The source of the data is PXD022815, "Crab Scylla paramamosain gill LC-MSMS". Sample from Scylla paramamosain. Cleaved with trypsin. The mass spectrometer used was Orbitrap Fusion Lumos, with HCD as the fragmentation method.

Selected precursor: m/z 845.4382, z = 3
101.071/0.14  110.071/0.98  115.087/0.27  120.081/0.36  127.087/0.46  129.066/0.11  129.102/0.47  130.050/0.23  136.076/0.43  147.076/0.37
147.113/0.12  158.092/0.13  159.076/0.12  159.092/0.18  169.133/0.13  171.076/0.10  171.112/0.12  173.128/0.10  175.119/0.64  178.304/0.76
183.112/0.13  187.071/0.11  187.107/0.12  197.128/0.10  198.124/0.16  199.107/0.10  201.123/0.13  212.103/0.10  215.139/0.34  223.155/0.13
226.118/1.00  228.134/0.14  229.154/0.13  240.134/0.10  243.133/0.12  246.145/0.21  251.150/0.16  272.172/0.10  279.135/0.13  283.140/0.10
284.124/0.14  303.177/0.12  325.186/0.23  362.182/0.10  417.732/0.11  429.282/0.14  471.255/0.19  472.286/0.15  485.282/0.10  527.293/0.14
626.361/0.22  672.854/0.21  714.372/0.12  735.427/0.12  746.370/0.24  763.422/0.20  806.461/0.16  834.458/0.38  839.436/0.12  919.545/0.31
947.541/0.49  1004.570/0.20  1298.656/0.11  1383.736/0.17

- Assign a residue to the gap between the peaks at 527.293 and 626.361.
  The gap is 99.068, which matches valine (V), residue mass 99.068.

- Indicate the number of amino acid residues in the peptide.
  24 residues in total.

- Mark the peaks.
  147.076 -> y1, 246.145 -> y2, 471.255 -> y4, 527.293 -> b4, 626.361 -> b5, 763.422 -> b6, 834.458 -> b7, 417.732 -> b7++, 947.541 -> b8, 1004.570 -> b9, 672.854 -> b13++, 746.370 -> b14++, 129.066 -> y1-H2O, 130.050 -> y1-NH3, 228.134 -> y2-H2O, 127.087 -> b2-NH3++, 735.427 -> a6, 806.461 -> a7, 919.545 -> a8, 284.124 -> GPE internal, 325.186 -> VPQ internal, 101.071 -> imm. Q, 110.071 -> imm. H

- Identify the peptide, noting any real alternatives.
  IRQEVHAIGPEGGM[Oxidation]VSSTVVPQVQ (very high)

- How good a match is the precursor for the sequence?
  Computed m/z 845.4392, giving -1.2 ppm error.

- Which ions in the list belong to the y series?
  y1, y2 and y4.